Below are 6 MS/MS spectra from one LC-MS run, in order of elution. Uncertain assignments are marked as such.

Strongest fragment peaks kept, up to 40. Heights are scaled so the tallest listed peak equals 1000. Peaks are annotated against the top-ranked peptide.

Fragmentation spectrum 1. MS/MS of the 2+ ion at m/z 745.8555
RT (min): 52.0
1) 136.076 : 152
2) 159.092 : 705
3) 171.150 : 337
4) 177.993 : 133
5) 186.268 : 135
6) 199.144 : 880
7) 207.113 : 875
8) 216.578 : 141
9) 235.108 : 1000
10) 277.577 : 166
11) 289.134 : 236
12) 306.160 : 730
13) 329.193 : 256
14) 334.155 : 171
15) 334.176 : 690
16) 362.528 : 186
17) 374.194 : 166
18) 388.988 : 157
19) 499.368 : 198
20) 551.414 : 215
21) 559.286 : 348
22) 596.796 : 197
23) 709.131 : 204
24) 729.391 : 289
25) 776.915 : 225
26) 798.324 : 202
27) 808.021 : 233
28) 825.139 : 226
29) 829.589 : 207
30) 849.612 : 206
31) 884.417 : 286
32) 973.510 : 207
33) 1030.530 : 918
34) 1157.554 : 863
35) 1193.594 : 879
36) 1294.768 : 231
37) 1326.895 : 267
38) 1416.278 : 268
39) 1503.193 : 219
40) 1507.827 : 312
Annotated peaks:
159.092	imm W
306.160	a2
329.193	y3
334.155	b2
559.286	y5
729.391	y7
1157.554	y11
Possible identities:
#1 WFNGEQGITEGPR, probability 65%
#2 another sequence or form, probability 35%
Measured neutral mass: 1489.696 Da

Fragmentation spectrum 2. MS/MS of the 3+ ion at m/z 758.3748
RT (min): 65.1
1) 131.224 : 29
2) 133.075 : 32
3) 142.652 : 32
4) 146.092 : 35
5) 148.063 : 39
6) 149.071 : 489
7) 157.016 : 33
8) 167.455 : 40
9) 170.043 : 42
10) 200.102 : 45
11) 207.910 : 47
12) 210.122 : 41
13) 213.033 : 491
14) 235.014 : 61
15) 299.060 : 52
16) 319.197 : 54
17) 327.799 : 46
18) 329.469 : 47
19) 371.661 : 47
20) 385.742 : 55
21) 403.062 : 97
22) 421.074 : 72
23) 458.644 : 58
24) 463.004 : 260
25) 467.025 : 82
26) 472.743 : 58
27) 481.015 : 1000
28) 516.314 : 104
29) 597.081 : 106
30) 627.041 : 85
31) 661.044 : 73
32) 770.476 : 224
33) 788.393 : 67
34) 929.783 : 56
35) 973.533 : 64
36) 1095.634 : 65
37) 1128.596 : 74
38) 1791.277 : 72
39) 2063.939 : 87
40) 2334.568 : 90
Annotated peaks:
319.197	y3
385.742	y7++
770.476	y7
1128.596	y11
Possible identities:
#1 SAQQAQTMLDAGEGDPQLLTAK, probability 55%
#2 another sequence or form, probability 45%
Measured neutral mass: 2272.103 Da

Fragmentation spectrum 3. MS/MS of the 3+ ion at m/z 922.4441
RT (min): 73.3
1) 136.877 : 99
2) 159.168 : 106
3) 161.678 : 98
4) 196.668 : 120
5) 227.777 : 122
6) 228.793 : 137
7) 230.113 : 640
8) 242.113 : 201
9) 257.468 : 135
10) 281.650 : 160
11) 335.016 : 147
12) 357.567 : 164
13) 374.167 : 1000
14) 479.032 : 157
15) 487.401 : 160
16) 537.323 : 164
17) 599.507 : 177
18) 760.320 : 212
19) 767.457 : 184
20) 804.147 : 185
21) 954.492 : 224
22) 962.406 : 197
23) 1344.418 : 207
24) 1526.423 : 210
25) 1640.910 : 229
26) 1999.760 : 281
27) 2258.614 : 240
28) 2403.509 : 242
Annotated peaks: no ion series assigned
Possible identities: unidentified
Measured neutral mass: 2764.310 Da

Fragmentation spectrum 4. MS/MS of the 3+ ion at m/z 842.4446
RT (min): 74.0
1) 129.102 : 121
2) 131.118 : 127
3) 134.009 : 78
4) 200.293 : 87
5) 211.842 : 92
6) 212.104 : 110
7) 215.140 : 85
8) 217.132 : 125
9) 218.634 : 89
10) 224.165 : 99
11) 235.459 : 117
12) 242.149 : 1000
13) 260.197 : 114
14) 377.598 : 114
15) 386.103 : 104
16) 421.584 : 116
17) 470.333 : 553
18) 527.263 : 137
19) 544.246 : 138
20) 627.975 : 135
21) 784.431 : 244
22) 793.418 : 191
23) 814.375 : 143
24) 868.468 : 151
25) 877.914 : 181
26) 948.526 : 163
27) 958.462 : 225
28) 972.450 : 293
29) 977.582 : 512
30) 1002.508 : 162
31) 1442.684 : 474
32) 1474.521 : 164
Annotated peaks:
129.102	y1-H2O
212.104	internal PGG
217.132	a2
260.197	y2
470.333	y4
784.431	y14++
793.418	y23+++
958.462	b10
977.582	y9
Possible identities:
#1 FPGGASNDIVPDLQHPQNPAPLLK, probability 60%
#2 another sequence or form, probability 40%
Measured neutral mass: 2524.312 Da

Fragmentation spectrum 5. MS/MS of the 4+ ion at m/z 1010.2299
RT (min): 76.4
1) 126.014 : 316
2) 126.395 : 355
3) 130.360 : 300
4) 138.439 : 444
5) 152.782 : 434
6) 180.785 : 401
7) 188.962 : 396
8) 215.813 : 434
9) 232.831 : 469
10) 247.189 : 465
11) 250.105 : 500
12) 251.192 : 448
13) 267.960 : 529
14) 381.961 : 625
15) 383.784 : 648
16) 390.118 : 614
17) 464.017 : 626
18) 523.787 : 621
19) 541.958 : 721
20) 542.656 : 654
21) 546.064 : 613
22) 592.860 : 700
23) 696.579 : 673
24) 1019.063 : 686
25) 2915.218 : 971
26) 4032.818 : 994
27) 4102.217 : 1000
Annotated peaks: no ion series assigned
Possible identities: no reliable match
Measured neutral mass: 4036.890 Da

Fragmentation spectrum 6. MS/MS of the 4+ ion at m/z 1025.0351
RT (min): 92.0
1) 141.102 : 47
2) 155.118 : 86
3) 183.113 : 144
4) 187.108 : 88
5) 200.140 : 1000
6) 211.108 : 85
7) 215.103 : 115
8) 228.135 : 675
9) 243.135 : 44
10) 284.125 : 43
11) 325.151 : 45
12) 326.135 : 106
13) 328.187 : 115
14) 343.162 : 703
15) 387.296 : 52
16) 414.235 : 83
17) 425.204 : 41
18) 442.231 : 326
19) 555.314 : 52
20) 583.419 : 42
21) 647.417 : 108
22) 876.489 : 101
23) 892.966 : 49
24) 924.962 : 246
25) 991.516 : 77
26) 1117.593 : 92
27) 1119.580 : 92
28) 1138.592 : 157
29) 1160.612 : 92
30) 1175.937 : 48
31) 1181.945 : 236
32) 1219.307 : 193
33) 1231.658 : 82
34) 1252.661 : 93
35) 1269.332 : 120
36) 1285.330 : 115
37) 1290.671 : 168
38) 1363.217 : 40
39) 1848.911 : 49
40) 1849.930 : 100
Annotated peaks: no ion series assigned
Possible identities: none found
Measured neutral mass: 4096.111 Da

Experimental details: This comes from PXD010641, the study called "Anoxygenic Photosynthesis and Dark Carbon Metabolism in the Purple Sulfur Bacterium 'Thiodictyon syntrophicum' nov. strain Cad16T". The sample comes from Candidatus Thiodictyon syntrophicum str. Cad16. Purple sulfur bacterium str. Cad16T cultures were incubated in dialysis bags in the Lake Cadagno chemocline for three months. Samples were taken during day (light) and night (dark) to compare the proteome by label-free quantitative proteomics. The sample: strain: Cad16T; genome: GCA_002813775.1; material: cells from in situ dialysis bag culture; medium: autotrophic Pfennig's medium II; setting: Lake Cadagno chemocline, in situ. Digestion: trypsin. Recorded with HCD fragmentation (instrument: Q Exactive).